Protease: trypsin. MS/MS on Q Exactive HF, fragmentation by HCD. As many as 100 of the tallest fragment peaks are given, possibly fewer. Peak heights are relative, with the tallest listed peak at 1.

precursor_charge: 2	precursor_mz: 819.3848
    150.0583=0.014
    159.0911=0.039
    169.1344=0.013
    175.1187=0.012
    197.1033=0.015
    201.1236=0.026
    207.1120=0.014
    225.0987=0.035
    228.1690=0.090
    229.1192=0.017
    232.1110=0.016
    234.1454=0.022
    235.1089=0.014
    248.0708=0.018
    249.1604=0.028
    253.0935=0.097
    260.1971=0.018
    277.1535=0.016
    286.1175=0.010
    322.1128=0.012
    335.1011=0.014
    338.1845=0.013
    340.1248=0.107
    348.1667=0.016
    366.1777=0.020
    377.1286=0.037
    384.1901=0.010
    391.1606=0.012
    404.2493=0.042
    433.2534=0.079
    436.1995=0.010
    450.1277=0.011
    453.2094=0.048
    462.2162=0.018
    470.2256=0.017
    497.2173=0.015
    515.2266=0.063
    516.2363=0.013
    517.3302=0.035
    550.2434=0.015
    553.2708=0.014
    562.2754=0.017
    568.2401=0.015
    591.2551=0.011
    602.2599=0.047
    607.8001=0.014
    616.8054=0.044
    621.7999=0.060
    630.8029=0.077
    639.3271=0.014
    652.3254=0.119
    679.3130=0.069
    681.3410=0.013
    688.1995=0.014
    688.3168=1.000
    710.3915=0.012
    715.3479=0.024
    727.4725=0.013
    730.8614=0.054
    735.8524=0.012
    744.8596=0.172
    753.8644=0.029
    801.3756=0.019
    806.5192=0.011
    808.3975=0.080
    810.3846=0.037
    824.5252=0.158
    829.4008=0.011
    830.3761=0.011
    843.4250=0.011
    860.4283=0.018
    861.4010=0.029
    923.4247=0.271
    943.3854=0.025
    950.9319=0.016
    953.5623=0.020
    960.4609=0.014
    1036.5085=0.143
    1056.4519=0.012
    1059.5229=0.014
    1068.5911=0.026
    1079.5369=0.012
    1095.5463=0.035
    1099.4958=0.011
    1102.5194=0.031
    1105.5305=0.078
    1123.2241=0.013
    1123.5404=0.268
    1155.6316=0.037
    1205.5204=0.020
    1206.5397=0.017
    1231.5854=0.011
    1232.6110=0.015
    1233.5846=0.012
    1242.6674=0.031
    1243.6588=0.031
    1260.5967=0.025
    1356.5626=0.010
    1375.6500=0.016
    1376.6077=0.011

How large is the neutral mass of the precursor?
The expression (m/z − 1.00728) × 2 evaluates to 1636.755 Da.

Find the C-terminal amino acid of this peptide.
Methionine (M).

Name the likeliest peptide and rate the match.
YLRPYDDISHDLM (very strong, 99%)

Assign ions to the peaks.
150.0583,y1 +M
515.2266,y4 +HDL
602.2599,y5 +S
715.3479,y6 +I
830.3761,y7 +D
1205.5204,y10 +PYD
277.1535,b2 +YL
433.2534,b3 +R
808.3975,b6 +PYD
923.4247,b7 +D
462.2162,b7++
1036.5085,b8 +I
1123.5404,b9 +S
562.2754,b9++
1260.5967,b10 +H
630.8029,b10++
688.3168,b11++ +D
744.8596,b12++ +L
497.2173,y4-H2O
453.2094,b7-H2O++
1105.5305,b9-H2O
553.2708,b9-H2O++
621.7999,b10-H2O++
679.3130,b11-H2O++
735.8524,b12-H2O++
249.1604,a2
1095.5463,a9
1232.6110,a10
810.3846,parent-H2O++
197.1033,int SH-CO
201.1236,int IS
225.0987,int SH
229.1192,int DI
253.0935,int HD
322.1128,int SHD-H2O
338.1845,int ISH
340.1248,int SHD
366.1777,int HDL